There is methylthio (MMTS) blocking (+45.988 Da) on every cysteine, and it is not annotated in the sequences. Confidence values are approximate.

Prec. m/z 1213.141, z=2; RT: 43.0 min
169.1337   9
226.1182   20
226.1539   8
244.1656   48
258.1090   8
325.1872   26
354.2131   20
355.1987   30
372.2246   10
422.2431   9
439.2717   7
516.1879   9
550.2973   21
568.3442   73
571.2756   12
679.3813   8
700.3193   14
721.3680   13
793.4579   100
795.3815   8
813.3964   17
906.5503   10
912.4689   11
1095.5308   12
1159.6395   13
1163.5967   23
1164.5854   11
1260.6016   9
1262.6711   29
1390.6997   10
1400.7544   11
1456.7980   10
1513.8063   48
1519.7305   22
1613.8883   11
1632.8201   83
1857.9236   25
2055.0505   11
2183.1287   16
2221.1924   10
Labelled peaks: 244.1656 [y2]; 372.2246 [y3]; 568.3442 [y5]; 793.4579 [y7]; 906.5503 [y8]; 1456.7980 [y13]; 1513.8063 [y14]; 571.2756 [b5]; 700.3193 [b6]; 813.3964 [b7]; 912.4689 [b8]; 1390.6997 [b13]; 1519.7305 [b14]; 1632.8201 [b15]; 1857.9236 [b17]; 226.1539 [y2-H2O]; 354.2131 [y3-H2O]; 355.1987 [y3-NH3]; 679.3813 [y6-NH3]; 795.3815 [b7-H2O]; 226.1182 [internal PQ]; 258.1090 [internal QE]; 325.1872 [internal QPV]; 422.2431 [internal PQPV]; 550.2973 [internal PQPVQ]
Best candidate: ALQEEELVGGHVQEIPQPVQPK
Posterior probability: 0.99
PTMs: none; Theoretical neutral mass: 2424.2649 Da; Share of listed intensity explained: 77%; Bonds covered: 11 of 21; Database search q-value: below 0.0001; From protein: PDZ and LIM domain protein 3 isoform X1 (LOC103517780, A0A1S3DG36); Protein's organism: Diaphorina citri; Neutral mass: 2424.267 Da; Order taken from the database: A1-E5, G10-Q13, P16-Q17, P18-V19, P21-K22

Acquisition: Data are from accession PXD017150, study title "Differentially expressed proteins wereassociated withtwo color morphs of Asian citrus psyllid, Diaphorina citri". The sample analysed here came from Diaphorina citri. Protease used: trypsin. The peptides were measured on Q Exactive.